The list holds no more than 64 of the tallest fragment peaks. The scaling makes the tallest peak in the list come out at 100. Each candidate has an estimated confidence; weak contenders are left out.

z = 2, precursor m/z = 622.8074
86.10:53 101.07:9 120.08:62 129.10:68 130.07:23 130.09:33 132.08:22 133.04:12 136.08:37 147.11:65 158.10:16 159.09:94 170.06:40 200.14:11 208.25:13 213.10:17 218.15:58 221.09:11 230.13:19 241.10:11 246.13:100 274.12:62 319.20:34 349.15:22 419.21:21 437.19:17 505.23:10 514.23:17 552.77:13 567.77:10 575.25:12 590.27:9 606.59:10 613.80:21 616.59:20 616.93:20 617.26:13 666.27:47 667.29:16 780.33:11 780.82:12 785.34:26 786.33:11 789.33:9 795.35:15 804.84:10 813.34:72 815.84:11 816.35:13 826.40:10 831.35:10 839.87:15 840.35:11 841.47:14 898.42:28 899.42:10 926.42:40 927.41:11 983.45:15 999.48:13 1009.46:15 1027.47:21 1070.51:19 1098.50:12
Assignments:
147.11	y1 +K
218.15	y2 +A
319.20	y3 +T
419.21	b3 +RFD
666.27	b5 +SC[+57.0215]
813.34	b6 +F
926.42	b7 +L
1027.47	b8 +T
514.23	b8++
1098.50	b9 +A
129.10	y1-H2O
130.09	y1-NH3
200.14	y2-H2O
1070.51	y9-H2O
1009.46	b8-H2O
505.23	b8-H2O++
785.34	a6
898.42	a7
613.80	prec-H2O++
86.10	imm L/I
120.08	imm F
133.04	imm C(cam)
Proposed peptide: RFDSC[+57.0215]FLTAK [near certain]
Intensity explained: 47% | Residues the ladder does not order: R1-D3, S4-C5

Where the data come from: Digested with trypsin. Fragmentation: HCD; instrument: Q Exactive.